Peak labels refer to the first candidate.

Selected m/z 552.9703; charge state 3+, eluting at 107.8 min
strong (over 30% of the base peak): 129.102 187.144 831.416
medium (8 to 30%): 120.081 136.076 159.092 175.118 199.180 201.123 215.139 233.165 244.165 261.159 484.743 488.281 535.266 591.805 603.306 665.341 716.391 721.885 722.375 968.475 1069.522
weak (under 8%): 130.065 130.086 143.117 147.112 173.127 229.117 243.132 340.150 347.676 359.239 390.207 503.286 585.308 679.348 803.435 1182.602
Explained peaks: 120.081 [imm(F)], 175.118 [y1], 187.144 [a2], 201.123 [int. DL-28], 215.139 [b2], 229.117 [int. DL], 233.165 [int. IF-28], 261.159 [int. IF], 359.239 [y3], 484.743 [y8(2+)], 488.281 [y4], 535.266 [y9(2+)], 585.308 [b10(2+)], 591.805 [y10(2+)], 603.306 [y5], 665.341 [y11(2+)], 716.391 [y6], 721.885 [y12(2+)], 831.416 [y7], 968.475 [y8], 1069.522 [y9], 1182.602 [y10]
Match: TIIFITHDLDEALR 0.99
Modifications: none | Theoretical neutral mass: 1655.8883 Da | Precursor mass error: +0.5 ppm | Cleavages seen: 11 of 13 | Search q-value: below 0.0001 | From protein: Quaternary amine transport ATP-binding protein (BATR1942_20135, A0ABM5M468) | Protein's organism: Bacillus atrophaeus | Order taken from the database: T1-I2, A12-L13

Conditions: Sample from Bacillus atrophaeus ATCC 9372. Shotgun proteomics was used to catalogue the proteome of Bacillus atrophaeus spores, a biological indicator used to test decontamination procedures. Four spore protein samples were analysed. Sample conditions: strain: ATCC 9372; material: spores; extract: SDS-PAGE single band, trypsin digest. Protease used: trypsin. Acquisition was done on Q Exactive HF.